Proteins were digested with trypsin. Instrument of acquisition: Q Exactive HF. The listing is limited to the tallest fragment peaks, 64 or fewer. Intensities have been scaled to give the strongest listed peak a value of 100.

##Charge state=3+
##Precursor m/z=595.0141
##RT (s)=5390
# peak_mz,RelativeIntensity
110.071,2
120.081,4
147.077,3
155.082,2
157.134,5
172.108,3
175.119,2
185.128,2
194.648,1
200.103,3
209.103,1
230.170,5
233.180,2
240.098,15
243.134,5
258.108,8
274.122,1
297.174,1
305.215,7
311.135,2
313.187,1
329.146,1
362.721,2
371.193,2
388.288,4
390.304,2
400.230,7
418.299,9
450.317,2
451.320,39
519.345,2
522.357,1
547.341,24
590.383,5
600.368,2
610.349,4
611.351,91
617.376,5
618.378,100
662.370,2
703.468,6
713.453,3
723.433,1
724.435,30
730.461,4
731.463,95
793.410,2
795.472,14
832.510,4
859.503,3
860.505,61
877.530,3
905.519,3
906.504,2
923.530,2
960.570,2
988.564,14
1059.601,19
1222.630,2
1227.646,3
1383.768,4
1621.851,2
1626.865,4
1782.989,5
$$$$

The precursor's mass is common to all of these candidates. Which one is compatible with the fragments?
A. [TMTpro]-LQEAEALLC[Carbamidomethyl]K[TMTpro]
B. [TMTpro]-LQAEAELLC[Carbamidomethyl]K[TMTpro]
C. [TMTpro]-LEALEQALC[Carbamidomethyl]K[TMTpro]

Which one? C, [TMTpro]-LEALEQALC[Carbamidomethyl]K[TMTpro].

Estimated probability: 99%
Assignments: 157.13 is internal AL-CO | 172.11 is internal QA-CO | 185.13 is internal AL | 200.10 is internal QA | 240.10 is internal EQ-H2O | 243.13 is internal LE | 258.11 is internal EQ | 274.12 is internal LC[Carbamidomethyl] | 305.22 is tag ion | 311.14 is internal EQA-H2O | 313.19 is internal QAL | 329.15 is internal EQA | 362.72 is y3++ | 371.19 is internal LEQ | 390.30 is a1 | 418.30 is b1 | 451.32 is y1 | 519.35 is a2 | 547.34 is b2 | 590.38 is a3 | 600.37 is b3-H2O | 611.35 is y2 | 618.38 is b3 | 703.47 is a4 | 713.45 is b4-H2O | 724.44 is y3 | 731.46 is b4 | 795.47 is y4 | 832.51 is a5 | 860.51 is b5 | 906.50 is y5-NH3 | 923.53 is y5 | 960.57 is a6 | 988.56 is b6 | 1059.60 is b7